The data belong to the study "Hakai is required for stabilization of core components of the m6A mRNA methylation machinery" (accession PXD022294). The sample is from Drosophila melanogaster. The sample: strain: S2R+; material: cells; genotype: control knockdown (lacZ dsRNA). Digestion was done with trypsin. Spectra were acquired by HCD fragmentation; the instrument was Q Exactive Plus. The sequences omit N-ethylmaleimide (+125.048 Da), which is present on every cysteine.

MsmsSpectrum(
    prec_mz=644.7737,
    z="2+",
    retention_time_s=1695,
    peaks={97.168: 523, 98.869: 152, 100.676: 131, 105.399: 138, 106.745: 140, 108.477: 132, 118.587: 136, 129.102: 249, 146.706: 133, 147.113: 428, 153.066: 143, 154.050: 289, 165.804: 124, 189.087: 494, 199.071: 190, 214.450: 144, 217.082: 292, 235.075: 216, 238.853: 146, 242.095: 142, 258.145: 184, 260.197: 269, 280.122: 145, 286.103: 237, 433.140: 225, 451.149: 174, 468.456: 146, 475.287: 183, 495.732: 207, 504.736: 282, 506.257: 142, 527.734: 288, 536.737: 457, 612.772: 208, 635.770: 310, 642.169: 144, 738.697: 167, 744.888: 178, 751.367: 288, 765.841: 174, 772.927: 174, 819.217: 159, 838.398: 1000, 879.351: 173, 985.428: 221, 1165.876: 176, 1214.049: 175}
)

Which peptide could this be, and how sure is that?
DTSM[Oxidation]SEM[Oxidation]SQLK
Posterior probability: 99%

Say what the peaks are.
129.102 -> y1-H2O, 147.113 -> y1, 189.087 -> a2, 199.071 -> b2-H2O, 217.082 -> b2, 235.075 -> internal SM[Oxidation], 260.197 -> y2, 286.103 -> b3-H2O, 433.140 -> b4-H2O, 451.149 -> b4, 475.287 -> y4, 504.736 -> y9-CH4SO^2, 527.734 -> y9-H2O^2, 536.737 -> y9^2, 612.772 -> prec-CH4SO^2, 635.770 -> prec-H2O^2, 751.367 -> y6, 838.398 -> y7, 985.428 -> y8

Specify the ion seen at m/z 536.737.
That's y9^2 at m/z 536.737, in other words the last 9 residues (SMSEMSQLK), charge 2+.

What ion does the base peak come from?
Peak at m/z 838.398, assigned y7: the last 7 residues (SEMSQLK), charge 1+.

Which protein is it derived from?
Dynamin associated protein 160, isoform D (Dap160, M9ND00), residues 493 to 503 (other genes whose proteins hold it: 1).

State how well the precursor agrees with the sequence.
The mass error is +0.4 ppm, as the calculated m/z is 644.7734.